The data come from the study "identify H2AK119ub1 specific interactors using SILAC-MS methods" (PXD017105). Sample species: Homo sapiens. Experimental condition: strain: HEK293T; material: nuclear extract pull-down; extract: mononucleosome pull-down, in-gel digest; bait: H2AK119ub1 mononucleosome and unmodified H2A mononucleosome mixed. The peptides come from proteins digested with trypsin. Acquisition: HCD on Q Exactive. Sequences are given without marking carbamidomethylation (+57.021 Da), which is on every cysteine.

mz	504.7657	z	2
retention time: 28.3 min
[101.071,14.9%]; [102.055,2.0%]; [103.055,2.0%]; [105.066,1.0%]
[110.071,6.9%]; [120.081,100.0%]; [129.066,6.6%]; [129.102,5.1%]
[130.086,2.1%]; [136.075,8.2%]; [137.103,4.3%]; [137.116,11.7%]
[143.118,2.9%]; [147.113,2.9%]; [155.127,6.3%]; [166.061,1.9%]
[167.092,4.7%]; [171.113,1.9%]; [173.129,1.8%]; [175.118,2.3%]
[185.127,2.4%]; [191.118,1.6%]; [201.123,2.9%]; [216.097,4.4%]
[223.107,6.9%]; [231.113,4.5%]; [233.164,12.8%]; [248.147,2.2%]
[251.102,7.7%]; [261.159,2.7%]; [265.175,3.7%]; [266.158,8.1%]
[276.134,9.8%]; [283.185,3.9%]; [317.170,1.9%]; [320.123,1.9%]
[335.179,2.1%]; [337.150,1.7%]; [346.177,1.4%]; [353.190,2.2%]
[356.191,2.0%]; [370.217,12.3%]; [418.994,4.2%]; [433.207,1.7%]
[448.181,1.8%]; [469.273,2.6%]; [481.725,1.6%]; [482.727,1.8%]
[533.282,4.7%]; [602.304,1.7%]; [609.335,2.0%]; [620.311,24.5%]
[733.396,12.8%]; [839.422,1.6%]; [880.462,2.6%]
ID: GAFLSYSQK[+8.0142] [99%]
PTMs: a heavy SILAC label on K9
Molecular formula: C40[13C]6H69N9[15N]2O14
Calculated monoisotopic mass: 1007.5167 Da
Matched intensity: 77%
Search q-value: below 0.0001
Neutral mass: 1007.517 Da
Labelled peaks: imm F (120.08), y5 (620.31), a2 (101.07), int(FL-CO) (233.16), y6 (733.40), y3 (370.22), y1-H2O (137.12), b3 (276.13), imm Y (136.08), y2-NH3 (266.16), int(SY) (251.10), int(SY-CO) (223.11), b2 (129.07), y1 (155.13), y4 (533.28), int(SQ) (216.10), y2 (283.19), y2-H2O (265.18), int(LS) (201.12), int(FL) (261.16), y7 (880.46), y3-NH3 (353.19), int(LS-CO) (173.13), y5-H2O (602.30)